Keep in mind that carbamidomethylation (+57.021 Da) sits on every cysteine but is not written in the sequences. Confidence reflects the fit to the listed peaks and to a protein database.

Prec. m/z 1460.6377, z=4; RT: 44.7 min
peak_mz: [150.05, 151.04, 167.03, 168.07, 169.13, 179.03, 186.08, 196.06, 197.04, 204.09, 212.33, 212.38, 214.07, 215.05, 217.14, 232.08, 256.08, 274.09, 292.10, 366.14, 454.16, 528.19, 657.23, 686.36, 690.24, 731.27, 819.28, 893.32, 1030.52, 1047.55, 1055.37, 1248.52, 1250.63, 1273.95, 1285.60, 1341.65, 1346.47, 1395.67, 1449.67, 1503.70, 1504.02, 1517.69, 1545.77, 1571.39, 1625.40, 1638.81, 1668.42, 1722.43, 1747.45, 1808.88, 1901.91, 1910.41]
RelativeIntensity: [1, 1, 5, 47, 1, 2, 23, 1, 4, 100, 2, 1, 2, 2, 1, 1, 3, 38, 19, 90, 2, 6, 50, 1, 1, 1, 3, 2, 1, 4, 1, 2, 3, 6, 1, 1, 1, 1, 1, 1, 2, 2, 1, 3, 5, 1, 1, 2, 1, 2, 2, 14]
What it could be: not identified
Precursor neutral mass: 5838.522 Da

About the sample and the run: Cleavage enzyme: trypsin. Acquired with HCD fragmentation.